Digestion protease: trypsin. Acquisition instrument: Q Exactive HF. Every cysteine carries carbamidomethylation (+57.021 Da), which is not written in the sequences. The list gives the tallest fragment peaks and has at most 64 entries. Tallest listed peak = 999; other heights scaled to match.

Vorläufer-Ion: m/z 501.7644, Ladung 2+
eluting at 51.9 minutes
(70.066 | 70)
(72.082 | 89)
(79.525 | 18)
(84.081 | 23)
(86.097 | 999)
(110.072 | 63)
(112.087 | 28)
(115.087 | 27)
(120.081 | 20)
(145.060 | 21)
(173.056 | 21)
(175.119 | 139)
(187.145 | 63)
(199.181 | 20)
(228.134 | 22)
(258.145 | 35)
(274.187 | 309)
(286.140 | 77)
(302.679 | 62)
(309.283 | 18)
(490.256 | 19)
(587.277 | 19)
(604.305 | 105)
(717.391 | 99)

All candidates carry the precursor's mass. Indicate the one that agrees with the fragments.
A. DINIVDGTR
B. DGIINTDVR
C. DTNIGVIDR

It's B: DGIINTDVR.

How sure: firm
Fragment ions: imm. L/I = 86.10; y2+ = 274.19; y1+ = 175.12; y5+ = 604.31; y6+ = 717.39; imm. V = 72.08; b3+ = 286.14; a3+ = 258.15; imm. R-NH3 = 112.09; int(IN) = 228.13; a2+ = 145.06; b2+ = 173.06; y5-NH3+ = 587.28; y4+ = 490.26